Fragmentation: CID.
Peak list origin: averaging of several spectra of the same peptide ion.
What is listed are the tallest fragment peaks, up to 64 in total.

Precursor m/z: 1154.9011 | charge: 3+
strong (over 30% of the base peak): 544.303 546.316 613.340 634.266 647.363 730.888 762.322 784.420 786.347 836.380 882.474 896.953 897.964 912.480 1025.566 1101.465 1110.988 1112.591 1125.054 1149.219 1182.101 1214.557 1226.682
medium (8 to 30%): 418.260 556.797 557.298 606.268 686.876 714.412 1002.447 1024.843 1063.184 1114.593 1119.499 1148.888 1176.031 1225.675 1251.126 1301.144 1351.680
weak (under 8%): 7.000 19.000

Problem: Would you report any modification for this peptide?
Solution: Modifications to report: none.

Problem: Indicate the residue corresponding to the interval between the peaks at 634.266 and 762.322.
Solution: Between the peaks lies a gap of 128.056, matching glutamine (Q), for which the residue mass is 128.059.

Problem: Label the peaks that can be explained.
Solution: 418.260 -> y4; 546.316 -> y5; 556.797 -> y10 2+; 557.298 -> y10 2+ isotope; 606.268 -> a5; 613.340 -> y11 2+; 634.266 -> b5; 647.363 -> y6; 686.876 -> y12 2+; 762.322 -> b6; 784.420 -> y7; 786.347 -> b13 2+; 896.953 -> y16 2+; 912.480 -> y8; 1002.447 -> b17 2+; 1025.566 -> y9; 1101.465 -> b9; 1110.988 -> b19-NH3 2+; 1112.591 -> y10; 1119.499 -> b19 2+; 1125.054 -> y20 2+; 1148.888 -> prec-H2O 3+; 1149.219 -> prec-NH3 3+; 1176.031 -> b20 2+; 1214.557 -> b10; 1225.675 -> y11; 1226.682 -> y11 isotope

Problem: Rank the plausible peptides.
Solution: FEDELQTTHLPEMVFGESFLSLQHTQTGIK (prob. 99%)

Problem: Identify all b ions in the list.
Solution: b5, b6, b9, b10, b13, b17, b19 and b20.